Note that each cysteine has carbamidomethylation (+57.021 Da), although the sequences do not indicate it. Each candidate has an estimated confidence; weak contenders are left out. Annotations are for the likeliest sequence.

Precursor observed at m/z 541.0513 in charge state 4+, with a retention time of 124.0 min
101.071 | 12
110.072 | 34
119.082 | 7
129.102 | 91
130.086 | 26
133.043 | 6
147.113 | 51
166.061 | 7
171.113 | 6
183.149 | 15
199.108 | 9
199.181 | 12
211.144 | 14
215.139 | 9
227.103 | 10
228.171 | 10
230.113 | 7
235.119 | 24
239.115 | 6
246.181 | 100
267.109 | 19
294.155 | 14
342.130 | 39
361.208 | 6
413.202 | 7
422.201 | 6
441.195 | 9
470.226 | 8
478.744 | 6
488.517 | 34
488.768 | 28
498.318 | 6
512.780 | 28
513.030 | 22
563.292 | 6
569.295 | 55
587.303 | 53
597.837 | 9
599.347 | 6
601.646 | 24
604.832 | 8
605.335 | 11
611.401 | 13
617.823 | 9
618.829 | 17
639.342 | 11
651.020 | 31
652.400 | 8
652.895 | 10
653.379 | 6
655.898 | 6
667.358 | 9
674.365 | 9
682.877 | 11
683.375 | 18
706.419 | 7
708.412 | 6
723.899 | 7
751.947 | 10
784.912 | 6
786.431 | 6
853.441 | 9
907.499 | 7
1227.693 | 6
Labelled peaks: 110.072 (imm H), 129.102 (y1-H2O), 130.086 (y1-NH3), 133.043 (imm C(cam)), 147.113 (y1), 183.149 (a2), 199.108 (int. PE-CO), 211.144 (b2), 215.139 (int. TL), 227.103 (int. PE), 228.171 (y2-H2O), 235.119 (int. PH), 239.115 (int. HE-CO), 246.181 (y2), 267.109 (int. HE), 294.155 (y5 2+), 342.130 (int. PED), 361.208 (y3), 441.195 (int. PEDV), 470.226 (int. KPED), 488.517 (y16 4+), 488.768 (y16 4+ 13C), 498.318 (int. RNVK), 512.780 (y17 4+), 513.030 (y17 4+ 13C), 569.295 (y5-H2O), 587.303 (y5), 599.347 (y10 2+), 605.335 (y15 3+), 639.342 (b16 3+), 651.020 (y16 3+), 655.898 (y11 2+), 674.365 (b11 2+), 683.375 (y17 3+), 706.419 (y12 2+), 723.899 (b12 2+), 786.431 (y13 2+), 907.499 (y15 2+)
Candidates: {"LPHELCTLIRNVKPEDVK": 0.99}
Mods: only the fixed ones | Molecular formula: C95H161N27O28S | Mass error: +1.7 ppm | Share of listed intensity explained: 78% | Bonds covered: 13 of 17 | Source protein: Mitochondrial-processing peptidase subunit alpha (PMPCA, Q10713)

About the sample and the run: The origin of the sample is Homo sapiens. Sample details: method: Q Exactive, LC-MS/MS. Protein cleavage by trypsin. Fragmentation was carried out by HCD.